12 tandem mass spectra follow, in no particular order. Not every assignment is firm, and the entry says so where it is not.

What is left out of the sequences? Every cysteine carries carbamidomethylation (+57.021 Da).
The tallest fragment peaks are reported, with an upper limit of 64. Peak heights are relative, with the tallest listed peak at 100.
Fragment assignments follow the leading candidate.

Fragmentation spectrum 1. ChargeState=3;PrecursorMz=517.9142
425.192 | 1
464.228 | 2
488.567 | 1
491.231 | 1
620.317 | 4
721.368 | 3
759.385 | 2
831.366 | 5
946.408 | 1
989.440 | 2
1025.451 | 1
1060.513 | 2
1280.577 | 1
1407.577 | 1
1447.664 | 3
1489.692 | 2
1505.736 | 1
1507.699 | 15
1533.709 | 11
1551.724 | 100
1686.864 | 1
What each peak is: 464.228 -> y4 | 620.317 -> y6 | 721.368 -> y7 | 831.366 -> b7 | 989.440 -> b9 | 1551.724 -> parent
Peptide: NLLHVTDTGVGMTR, carrying a potassium ion in place of a proton (+37.956 Da) at an undetermined site 40%

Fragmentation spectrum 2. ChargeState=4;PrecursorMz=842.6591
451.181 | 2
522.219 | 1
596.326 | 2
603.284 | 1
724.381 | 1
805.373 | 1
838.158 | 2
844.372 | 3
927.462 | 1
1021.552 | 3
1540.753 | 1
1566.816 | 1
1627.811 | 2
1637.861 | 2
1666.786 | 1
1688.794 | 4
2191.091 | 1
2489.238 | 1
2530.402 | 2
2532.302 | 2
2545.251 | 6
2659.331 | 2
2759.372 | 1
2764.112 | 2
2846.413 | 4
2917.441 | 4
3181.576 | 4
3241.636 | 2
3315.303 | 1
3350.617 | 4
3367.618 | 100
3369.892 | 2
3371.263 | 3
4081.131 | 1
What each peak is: 451.181 -> b4 | 522.219 -> b5 | 596.326 -> y6 | 724.381 -> y7 | 805.373 -> b8-H2O | 838.158 -> parent-H2O 4+ | 1021.552 -> y10 | 1540.753 -> y29 2+ | 1566.816 -> y15 | 1637.861 -> y16 | 2545.251 -> y24 | 2759.372 -> y26 | 2846.413 -> y27 | 2917.441 -> y28 | 3181.576 -> y30 | 3367.618 -> parent
Peptide: ADTYASTIGHYDINAHACVTGKPISQGGIHGR 90%

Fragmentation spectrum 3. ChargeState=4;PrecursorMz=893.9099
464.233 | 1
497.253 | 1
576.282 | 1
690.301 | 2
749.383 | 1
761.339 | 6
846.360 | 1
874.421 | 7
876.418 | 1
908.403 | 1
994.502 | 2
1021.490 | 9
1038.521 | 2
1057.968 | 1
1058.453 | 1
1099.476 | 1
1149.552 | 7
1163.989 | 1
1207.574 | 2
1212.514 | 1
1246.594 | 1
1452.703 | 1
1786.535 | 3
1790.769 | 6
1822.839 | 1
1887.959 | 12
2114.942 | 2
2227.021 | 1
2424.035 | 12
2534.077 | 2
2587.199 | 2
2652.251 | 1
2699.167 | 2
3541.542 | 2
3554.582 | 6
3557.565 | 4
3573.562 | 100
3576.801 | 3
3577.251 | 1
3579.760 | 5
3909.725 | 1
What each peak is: 690.301 -> b5 | 761.339 -> b6 | 874.421 -> b7 | 1021.490 -> b8 | 1149.552 -> b9 | 1163.989 -> y20 2+ | 1207.574 -> y10 | 1212.514 -> y21 2+ | 1246.594 -> b10 | 2424.035 -> y21 | 2534.077 -> y22-H2O | 2699.167 -> y23
Peptide: FRCPEALFQPSFLGM(+15.99)ESCGIHETTFNSIMK + a sodium ion in place of a proton (+21.982 Da) (site open) 40%

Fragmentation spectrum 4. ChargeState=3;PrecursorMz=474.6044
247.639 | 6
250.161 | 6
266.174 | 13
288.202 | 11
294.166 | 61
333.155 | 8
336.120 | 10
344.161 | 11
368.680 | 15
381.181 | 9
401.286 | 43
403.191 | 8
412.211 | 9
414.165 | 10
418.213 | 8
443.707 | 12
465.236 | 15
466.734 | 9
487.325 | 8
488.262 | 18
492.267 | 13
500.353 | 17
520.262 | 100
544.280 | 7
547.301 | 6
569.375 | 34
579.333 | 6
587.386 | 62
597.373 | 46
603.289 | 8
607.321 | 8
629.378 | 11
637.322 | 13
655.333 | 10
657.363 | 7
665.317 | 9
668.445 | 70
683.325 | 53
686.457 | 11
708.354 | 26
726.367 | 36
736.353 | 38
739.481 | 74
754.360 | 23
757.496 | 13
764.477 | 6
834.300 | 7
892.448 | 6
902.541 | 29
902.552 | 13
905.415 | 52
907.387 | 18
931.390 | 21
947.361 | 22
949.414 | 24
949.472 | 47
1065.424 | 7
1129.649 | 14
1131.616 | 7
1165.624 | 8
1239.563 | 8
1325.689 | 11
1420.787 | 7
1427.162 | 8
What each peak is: none made
Peptide: no reliable match

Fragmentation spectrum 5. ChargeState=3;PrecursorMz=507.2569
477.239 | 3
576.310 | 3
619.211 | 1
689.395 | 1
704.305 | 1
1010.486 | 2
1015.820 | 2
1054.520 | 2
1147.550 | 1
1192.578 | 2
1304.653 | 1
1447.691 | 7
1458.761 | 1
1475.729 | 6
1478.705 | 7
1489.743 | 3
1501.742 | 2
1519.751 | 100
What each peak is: 477.239 -> y5 | 576.310 -> y6 | 619.211 -> b5 | 689.395 -> y7 | 1054.520 -> y10 | 1304.653 -> y12 | 1519.751 -> parent
Peptide: SQIHDIVLVGGSTR and a calcium ion in place of two protons (+37.947 Da), position not fixed by the fragments 40%

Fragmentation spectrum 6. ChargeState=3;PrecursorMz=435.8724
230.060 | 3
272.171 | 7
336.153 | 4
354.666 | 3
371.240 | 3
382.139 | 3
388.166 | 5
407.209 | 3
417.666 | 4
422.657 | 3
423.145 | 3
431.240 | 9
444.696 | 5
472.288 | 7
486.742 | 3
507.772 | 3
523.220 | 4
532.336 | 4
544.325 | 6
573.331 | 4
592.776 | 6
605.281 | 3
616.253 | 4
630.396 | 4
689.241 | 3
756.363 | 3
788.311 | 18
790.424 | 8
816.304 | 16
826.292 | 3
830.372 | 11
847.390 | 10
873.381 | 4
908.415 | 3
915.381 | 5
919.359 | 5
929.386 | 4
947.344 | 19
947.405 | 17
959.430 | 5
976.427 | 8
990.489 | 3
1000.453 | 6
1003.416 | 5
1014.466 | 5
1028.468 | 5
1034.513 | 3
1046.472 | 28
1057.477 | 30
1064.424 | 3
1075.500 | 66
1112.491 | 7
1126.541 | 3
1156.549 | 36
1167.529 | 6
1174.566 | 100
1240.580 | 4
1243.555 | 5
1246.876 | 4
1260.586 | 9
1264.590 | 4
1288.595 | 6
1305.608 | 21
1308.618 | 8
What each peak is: 336.153 -> y5-H2O 2+ | 830.372 -> y7-NH3 | 847.390 -> y7 | 919.359 -> a8 | 947.344 -> b8 | 976.427 -> y8 | 1057.477 -> y9-H2O | 1075.500 -> y9 | 1156.549 -> y10-H2O | 1174.566 -> y10 | 1305.608 -> parent
Peptide: MVVESAYEVIK with a calcium ion in place of two protons (+37.947 Da) (unlocalised) 75%

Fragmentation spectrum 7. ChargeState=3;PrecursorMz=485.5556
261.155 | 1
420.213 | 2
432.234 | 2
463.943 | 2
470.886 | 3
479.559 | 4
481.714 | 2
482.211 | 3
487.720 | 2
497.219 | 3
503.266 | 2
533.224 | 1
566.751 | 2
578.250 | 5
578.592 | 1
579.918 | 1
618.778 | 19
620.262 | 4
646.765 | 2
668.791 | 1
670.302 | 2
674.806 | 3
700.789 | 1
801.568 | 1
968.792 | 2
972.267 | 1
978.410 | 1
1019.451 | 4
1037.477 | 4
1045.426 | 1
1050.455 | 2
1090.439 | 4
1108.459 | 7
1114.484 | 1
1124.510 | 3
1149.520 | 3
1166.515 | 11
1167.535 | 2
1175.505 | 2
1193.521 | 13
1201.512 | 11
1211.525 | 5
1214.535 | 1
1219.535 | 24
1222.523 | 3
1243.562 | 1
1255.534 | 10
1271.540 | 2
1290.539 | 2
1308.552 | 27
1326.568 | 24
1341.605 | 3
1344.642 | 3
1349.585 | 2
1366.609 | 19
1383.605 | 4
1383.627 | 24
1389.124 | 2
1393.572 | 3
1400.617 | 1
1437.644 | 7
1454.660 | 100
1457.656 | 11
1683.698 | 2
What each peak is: 261.155 -> y2 | 479.559 -> parent-H2O 3+ | 566.751 -> y9-NH3 2+ | 618.778 -> y10 2+ | 1050.455 -> y8 | 1149.520 -> y9 | 1219.535 -> y10-NH3 | 1290.539 -> b11-H2O | 1308.552 -> b11 | 1366.609 -> y11-NH3 | 1383.627 -> y11 | 1454.660 -> parent
Peptide: AFSVFLFNTENK with a calcium ion in place of two protons (+37.947 Da); the site is not settled 90%

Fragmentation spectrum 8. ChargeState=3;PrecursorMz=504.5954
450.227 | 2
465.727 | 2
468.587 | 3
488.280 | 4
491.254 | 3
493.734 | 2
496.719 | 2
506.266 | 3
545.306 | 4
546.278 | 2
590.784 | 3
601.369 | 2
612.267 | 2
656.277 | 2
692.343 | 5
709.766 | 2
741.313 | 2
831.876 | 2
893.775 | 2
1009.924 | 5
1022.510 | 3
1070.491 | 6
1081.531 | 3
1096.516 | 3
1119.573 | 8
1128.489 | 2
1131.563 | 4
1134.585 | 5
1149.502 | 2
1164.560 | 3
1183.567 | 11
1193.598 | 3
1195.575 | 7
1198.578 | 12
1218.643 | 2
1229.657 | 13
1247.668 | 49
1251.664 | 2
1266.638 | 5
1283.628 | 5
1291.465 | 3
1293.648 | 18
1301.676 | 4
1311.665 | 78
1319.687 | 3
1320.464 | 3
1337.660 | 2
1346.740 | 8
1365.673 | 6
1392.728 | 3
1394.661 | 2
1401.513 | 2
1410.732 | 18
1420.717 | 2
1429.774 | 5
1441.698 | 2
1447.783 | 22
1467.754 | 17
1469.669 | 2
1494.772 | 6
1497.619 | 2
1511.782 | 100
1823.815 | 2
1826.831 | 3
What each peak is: 545.306 -> y5 | 590.784 -> y10-H2O 2+ | 741.313 -> b6 | 1081.531 -> b9 | 1134.585 -> y10-CH4SO | 1195.575 -> b10 | 1198.578 -> y10 | 1247.668 -> y11-CH4SO | 1293.648 -> y11-H2O | 1301.676 -> b12-CH4SO | 1311.665 -> y11 | 1346.740 -> y12-CH4SO | 1365.673 -> b12 | 1392.728 -> y12-H2O | 1410.732 -> y12 | 1511.782 -> parent
Peptide: TVLIM(+15.99)ELINNVAK and a calcium ion in place of two protons (+37.947 Da), position not fixed by the fragments 90%

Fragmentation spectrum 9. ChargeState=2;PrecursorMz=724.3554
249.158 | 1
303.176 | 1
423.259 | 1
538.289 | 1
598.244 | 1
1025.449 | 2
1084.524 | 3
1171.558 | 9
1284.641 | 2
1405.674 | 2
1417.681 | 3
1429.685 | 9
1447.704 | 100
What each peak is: 249.158 -> a2 | 423.259 -> y3 | 538.289 -> y4 | 598.244 -> b5 | 1025.449 -> b9 | 1084.524 -> y9 | 1171.558 -> y10 | 1284.641 -> y11 | 1447.704 -> parent
Peptide: YISPDQLADLYK, carrying a sodium ion in place of a proton (+21.982 Da) at an undetermined site 90%

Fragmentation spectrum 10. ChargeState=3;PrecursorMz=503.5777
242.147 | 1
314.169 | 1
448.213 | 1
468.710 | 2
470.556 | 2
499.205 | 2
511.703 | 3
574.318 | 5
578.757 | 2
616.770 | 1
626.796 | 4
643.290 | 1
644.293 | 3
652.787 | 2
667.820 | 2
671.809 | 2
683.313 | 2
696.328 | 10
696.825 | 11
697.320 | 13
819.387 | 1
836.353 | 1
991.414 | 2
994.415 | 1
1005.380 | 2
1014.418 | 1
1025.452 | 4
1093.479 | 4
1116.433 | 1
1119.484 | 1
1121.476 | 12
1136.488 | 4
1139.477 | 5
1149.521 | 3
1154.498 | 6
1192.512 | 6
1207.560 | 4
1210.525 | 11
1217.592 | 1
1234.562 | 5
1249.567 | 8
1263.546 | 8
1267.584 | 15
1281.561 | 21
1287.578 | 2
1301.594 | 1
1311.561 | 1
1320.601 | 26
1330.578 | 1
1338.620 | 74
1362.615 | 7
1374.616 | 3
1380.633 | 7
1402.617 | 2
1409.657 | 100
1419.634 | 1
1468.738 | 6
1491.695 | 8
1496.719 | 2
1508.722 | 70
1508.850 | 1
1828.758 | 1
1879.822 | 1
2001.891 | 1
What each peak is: 242.147 -> b3 | 314.169 -> AIE internal | 468.710 -> y8-H2O 2+ | 470.556 -> y13 3+ | 574.318 -> y5 | 696.328 -> y13-H2O 2+ | 696.825 -> y13-NH3 2+ | 697.320 -> y13-NH3 2+ iso1 | 1025.452 -> y9 | 1093.479 -> a11 | 1121.476 -> b11 | 1136.488 -> y10-H2O | 1154.498 -> y10 | 1234.562 -> b12 | 1249.567 -> y11-H2O | 1267.584 -> y11 | 1320.601 -> y12-H2O | 1338.620 -> y12 | 1362.615 -> b13 | 1409.657 -> y13 | 1508.722 -> parent
Peptide: VAAIEALNDGELQK, carrying a calcium ion in place of two protons (+37.947 Da) at an undetermined site 90%

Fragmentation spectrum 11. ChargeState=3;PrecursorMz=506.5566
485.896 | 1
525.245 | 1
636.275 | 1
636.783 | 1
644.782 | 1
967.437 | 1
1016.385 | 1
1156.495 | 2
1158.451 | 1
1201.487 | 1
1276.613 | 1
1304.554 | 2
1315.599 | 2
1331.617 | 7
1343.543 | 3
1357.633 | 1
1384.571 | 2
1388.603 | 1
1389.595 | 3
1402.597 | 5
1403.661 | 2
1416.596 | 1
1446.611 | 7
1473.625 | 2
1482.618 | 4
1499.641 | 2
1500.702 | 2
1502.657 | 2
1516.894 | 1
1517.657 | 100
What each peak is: 1201.487 -> y10-H2O | 1343.543 -> b13 | 1389.595 -> y12 | 1446.611 -> y13 | 1517.657 -> parent
Peptide: AGGIETIANEFSDR with a calcium ion in place of two protons (+37.947 Da); the site is not settled 40%

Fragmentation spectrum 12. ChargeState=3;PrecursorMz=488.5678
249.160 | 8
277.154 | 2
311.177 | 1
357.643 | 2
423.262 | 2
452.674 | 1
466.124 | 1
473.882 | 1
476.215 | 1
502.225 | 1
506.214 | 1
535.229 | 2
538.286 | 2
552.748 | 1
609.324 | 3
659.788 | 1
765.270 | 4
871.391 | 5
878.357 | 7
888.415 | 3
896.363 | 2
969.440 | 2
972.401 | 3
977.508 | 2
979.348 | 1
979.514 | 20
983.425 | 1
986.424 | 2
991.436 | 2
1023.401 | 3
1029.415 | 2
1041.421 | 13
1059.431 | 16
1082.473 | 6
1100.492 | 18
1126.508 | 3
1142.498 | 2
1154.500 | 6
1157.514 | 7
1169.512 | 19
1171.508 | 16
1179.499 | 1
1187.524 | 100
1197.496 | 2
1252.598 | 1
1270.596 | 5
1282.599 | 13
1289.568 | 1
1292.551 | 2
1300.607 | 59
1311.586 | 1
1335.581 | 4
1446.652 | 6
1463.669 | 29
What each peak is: 249.160 -> a2 | 277.154 -> b2 | 423.262 -> y3 | 502.225 -> y8 2+ | 538.286 -> y4 | 609.324 -> y5 | 986.424 -> y8-NH3 | 1023.401 -> b9-H2O | 1041.421 -> b9 | 1082.473 -> y9-H2O | 1100.492 -> y9 | 1126.508 -> a10 | 1154.500 -> b10 | 1169.512 -> y10-H2O | 1187.524 -> y10 | 1282.599 -> y11-H2O | 1300.607 -> y11 | 1463.669 -> parent
Peptide: YISPDQLADLYK, carrying a potassium ion in place of a proton (+37.956 Da) at an undetermined site 90%

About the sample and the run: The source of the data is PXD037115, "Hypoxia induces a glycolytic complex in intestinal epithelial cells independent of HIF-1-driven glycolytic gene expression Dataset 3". The biological source of the sample is Homo sapiens. Protein cleavage by trypsin. Analysis was carried out on Q Exactive. Charge deconvolution was applied to those fragments whose charge was readable.